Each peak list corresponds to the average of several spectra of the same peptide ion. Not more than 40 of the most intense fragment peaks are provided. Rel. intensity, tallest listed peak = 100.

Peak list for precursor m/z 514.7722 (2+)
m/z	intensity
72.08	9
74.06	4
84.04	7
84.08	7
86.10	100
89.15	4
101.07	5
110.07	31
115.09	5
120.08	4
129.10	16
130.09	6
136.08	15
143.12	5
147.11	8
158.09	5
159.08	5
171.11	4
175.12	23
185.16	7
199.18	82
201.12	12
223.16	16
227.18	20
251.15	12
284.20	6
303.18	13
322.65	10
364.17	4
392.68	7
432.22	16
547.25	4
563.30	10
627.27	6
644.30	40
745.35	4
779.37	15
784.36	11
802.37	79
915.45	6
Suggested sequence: LIGTPDEQR [0.99]
Chemical formula: C43H73N13O16
Intensity explained: 72%
Bond coverage: 8 of 8
From protein: S-ribosylhomocysteine lyase (luxS, P45578)
Protein positions: 91-99
Order taken from the database: none
Fragment annotation: 86.10 Imm-L/I, 199.18 a2, 802.37 y7, 644.30 y5, 175.12 y1, 227.18 b2, 432.22 y3, 303.18 y2, 784.36 y7-H2O, 322.65 y5++, 392.68 y7-H2O++, 84.04 Imm-E-H2O, 284.20 b3, 915.45 y8, 627.27 y5-NH3, 158.09 y1-NH3, 143.12 internal IG-CO, 101.07 Imm-Q, 159.08 internal GT, 745.35 y6, 74.06 Imm-T, 547.25 y4, 171.11 internal IG, 364.17 y6-H2O++

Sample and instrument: Species: Escherichia coli. For these spectra the fragmentation method was HCD.